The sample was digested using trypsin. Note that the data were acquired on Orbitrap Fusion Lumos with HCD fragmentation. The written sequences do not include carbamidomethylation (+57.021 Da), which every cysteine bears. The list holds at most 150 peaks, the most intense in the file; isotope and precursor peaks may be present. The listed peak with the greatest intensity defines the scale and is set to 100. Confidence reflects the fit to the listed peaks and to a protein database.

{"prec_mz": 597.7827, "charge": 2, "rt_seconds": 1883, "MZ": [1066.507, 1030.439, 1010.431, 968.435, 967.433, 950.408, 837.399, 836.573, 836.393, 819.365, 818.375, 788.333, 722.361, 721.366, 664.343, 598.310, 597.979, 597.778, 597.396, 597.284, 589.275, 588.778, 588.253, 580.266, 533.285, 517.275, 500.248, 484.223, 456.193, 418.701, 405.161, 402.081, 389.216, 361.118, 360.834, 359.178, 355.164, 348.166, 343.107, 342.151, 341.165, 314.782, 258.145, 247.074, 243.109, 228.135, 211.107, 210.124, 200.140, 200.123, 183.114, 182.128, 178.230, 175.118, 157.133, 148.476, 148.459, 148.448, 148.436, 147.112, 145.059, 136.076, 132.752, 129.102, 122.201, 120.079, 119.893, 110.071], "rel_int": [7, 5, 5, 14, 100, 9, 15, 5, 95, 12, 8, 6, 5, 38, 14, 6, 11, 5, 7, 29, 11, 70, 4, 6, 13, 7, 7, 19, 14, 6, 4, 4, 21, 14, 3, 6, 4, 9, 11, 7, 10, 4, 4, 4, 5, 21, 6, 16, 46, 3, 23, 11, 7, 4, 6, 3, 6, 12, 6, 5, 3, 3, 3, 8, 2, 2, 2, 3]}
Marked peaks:
* 120.08 = Imm-F
* 129.10 = y1-H2O+
* 147.11 = y1+
* 200.14 = a2+
* 210.12 = b2-H2O+
* 211.11 = b2-NH3+
* 228.14 = b2+
* 243.11 = internal QN
* 247.07 = internal MN[+0.9840]
* 258.15 = y2-NH3+
* 341.17 = b3-H2O+
* 342.15 = b3-NH3+
* 359.18 = b3+
* 389.22 = y3+
* 418.70 = y7++
* 456.19 = b4-H2O+
* 484.22 = y8++
* 500.25 = y4-NH3+
* 517.28 = y4+
* 588.78 = prec-H2O++
* 589.28 = prec-H2O++ isotope
* 664.34 = y5+
* 721.37 = y6+
* 819.37 = y7-NH3+
* 836.39 = y7+
* 837.40 = y7+ isotope
* 950.41 = y8-NH3+
* 967.43 = y8+
* 968.44 = y8+ isotope
* 1030.44 = b9-H2O+
* 1066.51 = y9+
Possible sequences:
- QVMN[+0.9840]GFQNQK (99%)
PTMs: deamidation on N4; Theoretical neutral mass: 1193.5499 Da; Error: +0.8 ppm; Backbone bonds with an ion: 8 of 9; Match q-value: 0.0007; Precursor neutral mass: 1193.551 Da; Order not fixed by the main ion series: N8-Q9